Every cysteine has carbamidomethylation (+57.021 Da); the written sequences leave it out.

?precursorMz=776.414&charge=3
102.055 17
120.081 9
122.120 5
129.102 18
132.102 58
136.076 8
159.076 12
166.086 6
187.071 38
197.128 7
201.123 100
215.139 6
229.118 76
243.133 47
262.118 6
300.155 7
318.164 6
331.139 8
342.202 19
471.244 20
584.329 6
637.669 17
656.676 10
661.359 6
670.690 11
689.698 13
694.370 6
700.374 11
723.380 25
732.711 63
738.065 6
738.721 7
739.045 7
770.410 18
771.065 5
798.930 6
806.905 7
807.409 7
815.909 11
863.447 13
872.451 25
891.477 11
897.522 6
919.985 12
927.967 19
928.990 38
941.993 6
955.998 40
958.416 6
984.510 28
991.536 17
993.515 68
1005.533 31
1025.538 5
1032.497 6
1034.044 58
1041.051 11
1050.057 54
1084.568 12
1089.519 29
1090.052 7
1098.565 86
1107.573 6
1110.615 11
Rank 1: DLLEILRQEKGGSRGEEVGEL
Estimated probability: 99%
Could also be: none
Calculated monoisotopic mass: 2326.2129 Da | Matched intensity: 76% | Species: Homo sapiens
Fragment ions:
imm E: 102.055
y1: 132.102
int(GE-28): 159.076
int(GE): 187.071
a2: 201.123
b2: 229.118
y2-18: 243.133
y3-18: 300.155
y3: 318.164
b3: 342.202
b4: 471.244
b5: 584.329
y19^3: 700.374
y20^3: 738.065
prec-18^3: 770.410
y15-18^2: 806.905
y15-18^2 iso1: 807.409
y15^2: 815.909
y16-18^2: 863.447
y16^2: 872.451
b16^2: 891.477
y17-18^2: 919.985
y17^2: 928.990
b17^2: 955.998
y18-18^2: 984.510
y18^2: 993.515
b18^2: 1005.533
b19-17^2: 1025.538
y10: 1032.497
b19^2: 1034.044
y19-18^2: 1041.051
y19^2: 1050.057
y11: 1089.519
b20-17^2: 1090.052
b20^2: 1098.565
b9: 1110.615

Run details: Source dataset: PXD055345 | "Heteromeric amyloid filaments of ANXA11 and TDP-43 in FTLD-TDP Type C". Derived from Homo sapiens. The sample: material: prefrontal cortex, sarkosyl-insoluble filament extract; clinical group: FTLD-TDP type C; extract: sarkosyl-insoluble, chymotrypsin digest; fraction: 4. The enzyme used for digestion was chymotrypsin. The mass spectrometer used was Q Exactive Plus, with HCD as the fragmentation method.